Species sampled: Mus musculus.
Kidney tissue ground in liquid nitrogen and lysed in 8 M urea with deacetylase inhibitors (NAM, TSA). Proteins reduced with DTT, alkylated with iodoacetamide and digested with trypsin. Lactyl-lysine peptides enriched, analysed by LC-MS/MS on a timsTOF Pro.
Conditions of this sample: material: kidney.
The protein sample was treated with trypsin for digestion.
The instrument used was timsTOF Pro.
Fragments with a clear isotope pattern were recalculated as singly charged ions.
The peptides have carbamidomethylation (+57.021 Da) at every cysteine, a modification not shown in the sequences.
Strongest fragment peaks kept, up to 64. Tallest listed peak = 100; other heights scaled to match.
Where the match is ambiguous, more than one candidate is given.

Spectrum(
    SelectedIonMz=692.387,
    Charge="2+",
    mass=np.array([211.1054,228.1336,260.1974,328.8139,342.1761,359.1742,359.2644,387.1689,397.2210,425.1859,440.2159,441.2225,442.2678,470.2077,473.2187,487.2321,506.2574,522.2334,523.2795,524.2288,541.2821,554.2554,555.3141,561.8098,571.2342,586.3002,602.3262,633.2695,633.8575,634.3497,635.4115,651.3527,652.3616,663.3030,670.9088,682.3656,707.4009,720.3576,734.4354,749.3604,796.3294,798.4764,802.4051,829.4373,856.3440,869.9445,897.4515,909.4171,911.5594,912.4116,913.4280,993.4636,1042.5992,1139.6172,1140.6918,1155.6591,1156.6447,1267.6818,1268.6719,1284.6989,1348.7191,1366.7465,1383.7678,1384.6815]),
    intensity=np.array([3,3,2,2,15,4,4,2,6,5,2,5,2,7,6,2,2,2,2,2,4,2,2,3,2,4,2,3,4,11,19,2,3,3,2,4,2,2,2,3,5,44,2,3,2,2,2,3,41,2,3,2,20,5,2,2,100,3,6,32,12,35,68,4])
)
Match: VQNMLYYLVLK (99%)
Modified residues: none
Chemical formula: C66H106N14O16S
Calculated monoisotopic mass: 1382.7632 Da
Share of listed intensity explained: 69%
Backbone bonds with an ion: 8 of 10
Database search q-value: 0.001
Residues whose order the peaks leave open: Y7-L8, L10-K11
Assignments: 260.20: y2; 359.26: y3; 635.41: y5; 798.48: y6; 911.56: y7; 1042.60: y8; 1156.64: y9; 1284.70: y10; 228.13: b2; 342.18: b3; 473.22: b4; 586.30: b5; 749.36: b6; 1139.62: y9-NH3; 1267.68: y10-NH3; 211.11: b2-NH3; 1383.77: prec; 359.17: internal NML; 440.22: internal LYY; 487.23: internal QNML; 522.23: internal NMLY